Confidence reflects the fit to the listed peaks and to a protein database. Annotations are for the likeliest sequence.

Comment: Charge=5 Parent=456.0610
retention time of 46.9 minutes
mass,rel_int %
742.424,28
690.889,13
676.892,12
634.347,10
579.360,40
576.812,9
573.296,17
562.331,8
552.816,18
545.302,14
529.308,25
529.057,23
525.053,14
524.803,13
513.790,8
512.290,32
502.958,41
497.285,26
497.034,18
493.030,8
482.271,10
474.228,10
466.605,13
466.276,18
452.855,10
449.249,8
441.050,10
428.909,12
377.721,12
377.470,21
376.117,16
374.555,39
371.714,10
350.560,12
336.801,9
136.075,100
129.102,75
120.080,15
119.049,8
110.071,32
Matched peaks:
mz,ion
110.071,imm H
136.075,imm Y
371.714,y(5)(2+)
374.555,b(9)(3+)
428.909,b(10)(3+)
449.249,y(3)-NH3
466.276,y(3)
466.605,b(11)(3+)
482.271,b(4)
512.290,b(12)(3+)
552.816,b(9)-NH3(2+)
562.331,y(4)-NH3
579.360,y(4)
634.347,b(10)-NH3(2+)
690.889,b(11)-NH3(2+)
742.424,y(5)
Peptide matches:
- [Gln->pyro-Glu]-QRTIVIRRDYLHYIRKY (90%)
Monoisotopic mass: 2275.2702 Da
Precursor mass error: -0.7 ppm
Backbone bonds with an ion: 7 of 16
Protein match: Small ribosomal subunit protein uS17 (RPS11, P62280)
Protein's organism: Homo sapiens
Precursor neutral mass: 2275.269 Da
Stretches of unproven order: Q1-I4, V5-D9, R15-Y17

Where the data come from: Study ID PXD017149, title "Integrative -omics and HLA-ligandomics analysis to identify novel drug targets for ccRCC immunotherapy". The biological material was derived from Homo sapiens. Recorded for this sample: material: tumor tissue; clinical group: clear cell renal cell carcinoma; extract: HLA class II peptides (Tü39 and L243 immunoprecipitation). The spectra come from peptides that were not subjected to protease digestion. These are HCD spectra acquired on LTQ Orbitrap.